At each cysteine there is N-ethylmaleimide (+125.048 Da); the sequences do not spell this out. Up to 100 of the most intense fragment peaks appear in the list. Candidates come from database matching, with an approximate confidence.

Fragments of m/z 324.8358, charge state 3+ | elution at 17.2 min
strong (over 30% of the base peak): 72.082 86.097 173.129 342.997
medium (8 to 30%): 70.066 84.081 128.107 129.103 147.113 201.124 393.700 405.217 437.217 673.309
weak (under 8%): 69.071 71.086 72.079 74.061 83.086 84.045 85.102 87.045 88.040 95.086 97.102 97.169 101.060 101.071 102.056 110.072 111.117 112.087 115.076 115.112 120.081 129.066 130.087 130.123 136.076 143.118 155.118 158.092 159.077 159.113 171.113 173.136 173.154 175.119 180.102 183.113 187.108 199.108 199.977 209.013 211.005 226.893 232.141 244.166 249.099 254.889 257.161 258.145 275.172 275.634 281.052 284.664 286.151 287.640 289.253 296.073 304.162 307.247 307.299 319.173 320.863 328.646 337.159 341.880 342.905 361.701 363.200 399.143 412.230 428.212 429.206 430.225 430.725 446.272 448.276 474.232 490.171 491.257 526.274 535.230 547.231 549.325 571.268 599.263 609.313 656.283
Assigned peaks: 147.113 [y1 +K], 74.061 [y1 2+], 275.172 [y2 +Q], 412.230 [y3 +H], 526.274 [y4 +N], 673.309 [y5 +M[+15.9949]], 337.159 [y5 2+], 393.700 [y6 2+ +L], 437.217 [y7 2+ +S], 187.108 [b2 +VS], 129.103 [y1-H2O], 130.087 [y1-NH3], 257.161 [y2-H2O], 258.145 [y2-NH3], 609.313 [y5-CH4SO], 656.283 [y5-NH3], 328.646 [y5-NH3 2+], 361.701 [y6-CH4SO 2+], 405.217 [y7-CH4SO 2+], 428.212 [y7-H2O 2+], 159.113 [a2], 173.129 [int. SL-CO], 183.113 [int. SL-H2O], 201.124 [int. SL], 399.143 [int. M[+15.9949]NH], 72.082 [V immonium], 84.045 [Q-NH3 immonium], 84.081 [K-NH3 immonium], 86.097 [L/I immonium], 101.071 [Q immonium], 110.072 [H immonium]
Candidate: VSLM[+15.9949]NHQK
Confidence in the match: secure, 99%
Modifications: oxidation on M4 | Formula: C40H69N13O13S | Calculated mass: 971.4859 Da | Precursor error: -0.3 ppm | Intensity explained: 61% | Cleavages seen: 7 of 7 | Precursor neutral mass: 971.486 Da | Residues the ladder does not order: none

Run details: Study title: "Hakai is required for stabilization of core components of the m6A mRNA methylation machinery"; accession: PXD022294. The analysed material came from Drosophila melanogaster. Cleaved with trypsin. Mass spectrometer: Q Exactive Plus. Fragmentation method: HCD.